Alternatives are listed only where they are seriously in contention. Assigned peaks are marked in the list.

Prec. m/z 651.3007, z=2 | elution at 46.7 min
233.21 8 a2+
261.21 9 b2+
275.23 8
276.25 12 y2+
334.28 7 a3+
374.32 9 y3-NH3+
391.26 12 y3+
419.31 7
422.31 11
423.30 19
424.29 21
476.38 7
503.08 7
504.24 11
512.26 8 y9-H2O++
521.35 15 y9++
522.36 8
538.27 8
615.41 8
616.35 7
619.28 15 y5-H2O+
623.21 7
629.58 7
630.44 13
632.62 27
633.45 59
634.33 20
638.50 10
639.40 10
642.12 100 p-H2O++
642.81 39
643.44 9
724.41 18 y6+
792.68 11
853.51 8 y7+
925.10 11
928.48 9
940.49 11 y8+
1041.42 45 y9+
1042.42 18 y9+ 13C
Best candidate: FLTSESM[Oxidation]VDEK - firm
Mods: oxidation on M7
Calculated monoisotopic mass: 1300.5857 Da
Mass error: +0.9 ppm
Intensity explained: 46%
Cleavages seen: 6 of 10
Measured neutral mass: 1300.587 Da

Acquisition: Sample source (organism): Magallana gigas. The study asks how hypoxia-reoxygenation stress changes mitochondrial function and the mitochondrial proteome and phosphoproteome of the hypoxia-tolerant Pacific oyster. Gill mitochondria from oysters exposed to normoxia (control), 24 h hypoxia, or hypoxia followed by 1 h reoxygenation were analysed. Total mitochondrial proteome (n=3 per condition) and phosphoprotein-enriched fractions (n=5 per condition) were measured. Conditions of this sample: material: gill mitochondria; extract: phosphoprotein-enriched mitochondrial proteins. Protein digestion was performed with trypsin. The spectra were recorded with CID fragmentation. The fragment scans are low resolution (about ±0.5 m/z).